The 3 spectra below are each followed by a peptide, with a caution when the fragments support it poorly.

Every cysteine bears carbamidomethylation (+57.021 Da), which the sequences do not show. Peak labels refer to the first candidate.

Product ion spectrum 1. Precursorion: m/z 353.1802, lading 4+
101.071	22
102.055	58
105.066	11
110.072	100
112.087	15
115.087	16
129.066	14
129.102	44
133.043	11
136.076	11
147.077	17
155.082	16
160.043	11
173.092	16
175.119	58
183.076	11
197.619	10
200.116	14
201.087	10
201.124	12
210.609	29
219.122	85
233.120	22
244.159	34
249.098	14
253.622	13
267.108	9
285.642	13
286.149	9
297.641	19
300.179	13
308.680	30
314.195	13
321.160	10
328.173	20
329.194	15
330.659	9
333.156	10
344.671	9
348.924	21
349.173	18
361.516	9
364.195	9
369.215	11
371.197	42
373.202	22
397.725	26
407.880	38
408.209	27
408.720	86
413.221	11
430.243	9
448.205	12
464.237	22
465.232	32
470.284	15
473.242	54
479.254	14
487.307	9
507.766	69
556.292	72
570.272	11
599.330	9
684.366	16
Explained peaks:
  175.119 y1 +R
  487.307 y4 +GVR
  244.159 y4^2
  308.680 y5^2 +E
  373.202 y6^2 +E
  408.720 y7^2 +A
  473.242 y8^2 +E
  361.516 y9^3 +H
  200.116 b1 +(carb)-R
  328.173 b2 +Q
  465.232 b3 +H
  233.120 b3^2
  297.641 b4^2 +E
  333.156 b5^2 +A
  314.195 y2-NH3
  470.284 y4-NH3
  599.330 y5-NH3
  364.195 y6-H2O^2
  464.237 y8-H2O^2
  448.205 b3-NH3
  300.179 a2
  348.924 precursor-NH3^4
  173.092 int(EA-CO)
  183.076 int(EA-H2O)
  201.087 int(EA)
  249.098 int(HE-H2O)
  267.108 int(HE)
  101.071 immonium Q
  102.055 immonium E
  110.072 immonium H
  112.087 immonium R-NH3
  349.173 precursor-NH3^4 13C
Best hit: (carb)-RQHEAEEGVRR, fair
Observed mass: 1408.692 Da

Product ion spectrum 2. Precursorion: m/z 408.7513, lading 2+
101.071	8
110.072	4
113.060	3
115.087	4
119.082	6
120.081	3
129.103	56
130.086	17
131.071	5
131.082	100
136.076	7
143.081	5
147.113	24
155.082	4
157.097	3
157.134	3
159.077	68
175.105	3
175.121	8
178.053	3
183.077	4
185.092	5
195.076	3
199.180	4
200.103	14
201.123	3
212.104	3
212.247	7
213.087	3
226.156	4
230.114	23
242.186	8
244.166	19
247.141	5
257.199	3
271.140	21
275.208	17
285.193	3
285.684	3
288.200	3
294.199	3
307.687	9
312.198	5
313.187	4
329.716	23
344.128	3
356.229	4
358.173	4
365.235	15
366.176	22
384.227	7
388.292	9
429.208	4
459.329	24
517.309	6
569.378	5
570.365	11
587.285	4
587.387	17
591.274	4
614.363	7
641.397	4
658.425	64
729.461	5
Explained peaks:
  147.113 y1 +K
  275.208 y2 +K
  388.292 y3 +L
  459.329 y4 +A
  587.387 y5 +Q
  294.199 y5^2
  658.425 y6 +A
  329.716 y6^2
  729.461 y7 +A
  365.235 y7^2
  159.077 b2 +SA
  230.114 b3 +A
  358.173 b4 +Q
  429.208 b5 +A
  129.103 y1-H2O
  130.086 y1-NH3
  257.199 y2-H2O
  570.365 y5-NH3
  285.684 y5-NH3^2
  641.397 y6-NH3
  212.104 b3-H2O
  131.082 a2
  115.087 int(AA-CO)
  143.081 int(AA)
  200.103 int(AQ)
  242.186 int(LK)
  271.140 int(AAQ)
  313.187 int(QAL)
  384.227 int(AQAL)
  101.071 immonium Q
Best hit: SAAQALKK, firm
Elemental formula: C35H65N11O11
Error: +1.9 ppm
Bond coverage: 7 of 7
Observed mass: 815.488 Da
Order taken from the database: none

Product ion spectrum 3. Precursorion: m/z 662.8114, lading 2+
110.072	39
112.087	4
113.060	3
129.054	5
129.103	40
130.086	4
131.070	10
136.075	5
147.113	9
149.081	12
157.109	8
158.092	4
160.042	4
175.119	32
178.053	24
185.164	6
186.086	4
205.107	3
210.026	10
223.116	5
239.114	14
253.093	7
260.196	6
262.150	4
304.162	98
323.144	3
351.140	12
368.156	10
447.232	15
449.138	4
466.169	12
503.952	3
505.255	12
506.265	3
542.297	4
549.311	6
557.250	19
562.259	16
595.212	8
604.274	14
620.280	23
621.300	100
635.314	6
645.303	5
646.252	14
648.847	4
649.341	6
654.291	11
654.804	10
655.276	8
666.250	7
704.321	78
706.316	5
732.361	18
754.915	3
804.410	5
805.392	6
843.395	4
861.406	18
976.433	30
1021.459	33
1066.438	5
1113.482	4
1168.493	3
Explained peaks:
  175.119 y1 +R
  304.162 y2 +E
  704.321 y6
  621.300 b5
  805.392 b7 +PS
  1021.459 b9 +TD
  157.109 y1-H2O
  158.092 y1-NH3
  604.274 b5-NH3
  654.291 precursor-NH3^2
  112.087 immonium R-NH3
  136.075 immonium Y
Best hit: RSYVDPSTDER, firm
Elemental formula: C54H85N17O22
Error: +2.1 ppm
Bond coverage: 4 of 10
Observed mass: 1323.608 Da
Order taken from the database: R1-D5, P6-S7, T8-D9

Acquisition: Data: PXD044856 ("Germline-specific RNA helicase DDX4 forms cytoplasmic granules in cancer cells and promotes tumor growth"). Species of origin: Homo sapiens. The study examines the germline-specific RNA helicase DDX4, which forms cytoplasmic ribonucleoprotein granules in tumors, and identifies its interacting proteins. DDX4 was immunoprecipitated in duplicate and compared with a control IgG immunoprecipitation, followed by LC-MS/MS. Immunoprecipitation with anti-DDX4 or control IgG; peptides separated on a 15 cm C18 nano-column with a 40 min gradient on Easy-nLC1200 coupled to Q Exactive HF, data-dependent top-10 HCD. The digest was prepared with trypsin. Fragmentation: HCD.